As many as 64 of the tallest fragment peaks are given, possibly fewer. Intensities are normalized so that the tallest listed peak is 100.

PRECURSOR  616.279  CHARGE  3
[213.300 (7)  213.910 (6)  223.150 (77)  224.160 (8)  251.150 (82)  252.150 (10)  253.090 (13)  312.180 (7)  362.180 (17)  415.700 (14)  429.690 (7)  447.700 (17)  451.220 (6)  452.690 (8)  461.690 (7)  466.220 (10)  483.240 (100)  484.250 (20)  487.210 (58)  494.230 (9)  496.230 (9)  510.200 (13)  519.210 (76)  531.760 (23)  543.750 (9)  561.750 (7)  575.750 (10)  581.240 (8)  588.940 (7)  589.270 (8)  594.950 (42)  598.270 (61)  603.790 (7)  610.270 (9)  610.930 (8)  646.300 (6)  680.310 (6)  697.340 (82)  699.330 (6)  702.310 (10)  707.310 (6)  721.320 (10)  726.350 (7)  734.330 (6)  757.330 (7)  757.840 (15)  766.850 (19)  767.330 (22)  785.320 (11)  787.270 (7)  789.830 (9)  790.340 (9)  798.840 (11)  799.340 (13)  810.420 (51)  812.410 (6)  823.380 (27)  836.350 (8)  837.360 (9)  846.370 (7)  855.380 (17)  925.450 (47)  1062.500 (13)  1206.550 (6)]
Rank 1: HLENM[Oxidation]GSHDIVDGNHR
Chance of being right: 0.99
Molecular formula: C74H115N27O27S; Backbone bonds with an ion: 12 of 15; Peptide ends: one end was not made by the enzyme; Residues whose order the peaks leave open: G6-S7, G13-N14, H15-R16
What each peak is: b2 251.150, y2 312.180, b3-H2O 362.180, b8-H2O++ 452.690, b8++ 461.690, y4-NH3 466.220, y4 483.240, b4 494.230, b9-H2O++ 510.200, b9++ 519.210, y9++ 531.760, b10++ 575.750, y5-NH3 581.240, precursor-CH4SO+++ 594.950, y5 598.270, y11++ 603.790, precursor-H2O+++ 610.270, y6-NH3 680.310, y6 697.340, b13-H2O++ 702.310, b7-CH4SO 721.320, y13++ 734.330, a7 757.330, b7 785.320, y14-H2O++ 789.830, y14-NH3++ 790.340, y14++ 798.840, y14++ 13C 799.340, y7 810.420, y15-H2O++ 846.370, y15++ 855.380, y8 925.450, y9 1062.500, y11 1206.550

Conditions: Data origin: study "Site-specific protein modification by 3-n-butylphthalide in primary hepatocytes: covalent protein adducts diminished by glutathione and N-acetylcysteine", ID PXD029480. Organism: Rattus norvegicus. Digestion enzyme: trypsin. Mass spectrometer: Q Exactive HF-X.